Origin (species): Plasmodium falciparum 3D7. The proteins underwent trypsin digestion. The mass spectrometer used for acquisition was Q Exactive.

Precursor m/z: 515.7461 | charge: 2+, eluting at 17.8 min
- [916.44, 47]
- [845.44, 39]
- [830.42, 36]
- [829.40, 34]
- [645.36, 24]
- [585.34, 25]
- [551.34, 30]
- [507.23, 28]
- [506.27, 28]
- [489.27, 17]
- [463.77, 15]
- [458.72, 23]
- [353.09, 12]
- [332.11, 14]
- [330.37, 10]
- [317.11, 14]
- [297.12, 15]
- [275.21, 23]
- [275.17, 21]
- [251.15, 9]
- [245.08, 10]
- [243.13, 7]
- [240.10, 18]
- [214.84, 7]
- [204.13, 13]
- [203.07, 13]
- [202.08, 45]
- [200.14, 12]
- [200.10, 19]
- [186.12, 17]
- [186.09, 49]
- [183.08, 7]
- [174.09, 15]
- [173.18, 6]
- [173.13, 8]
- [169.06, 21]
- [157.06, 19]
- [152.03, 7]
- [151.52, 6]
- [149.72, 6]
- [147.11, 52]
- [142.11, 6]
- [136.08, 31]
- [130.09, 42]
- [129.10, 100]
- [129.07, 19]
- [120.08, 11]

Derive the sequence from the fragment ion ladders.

Precursor at m/z 515.7461 and 2+, hence neutral mass 1029.478 Da.

Reading from the C-terminal end, the y series starts at water plus a proton (19.018):
y1 147.11: +128.09 = K
y2 275.21: +128.10 = K
y4 585.34: +310.13 = a gap that could be F + Y
y6 829.40: +244.06 = a gap that could be D + E
y7 916.44: +87.04 = S
Delta mass, final y ion to intact peptide (MH+): 114.04 = N

b series read N-terminus first; origin at a proton (1.007):
b2 202.08: +201.07 = a gap that could be N + S
b3 317.11: +115.03 = D

Given the precursor mass, the b ion at 317.11 and the y ion at 585.34 break bonds that are 129.04 apart: E

These singly charged ions give only part of the sequence: NSDE<gap 310.13>KK.

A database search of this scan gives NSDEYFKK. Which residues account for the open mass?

310.13 = YF (calculated 310.132)
The whole peptide comes to 1029.477 Da, against 1029.478 measured.

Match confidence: very high, 98%
Fragment matches: 129.10 = y1-H2O; 147.11 = y1; 916.44 = y7; 202.08 = b2; 130.09 = y1-NH3; 829.40 = y6; 136.08 = immonium Y; 507.23 = p-NH3(2+); 585.34 = y4; 458.72 = y7(2+); 275.21 = y2; 174.09 = a2; 332.11 = internal SDE; 317.11 = b3; 120.08 = immonium F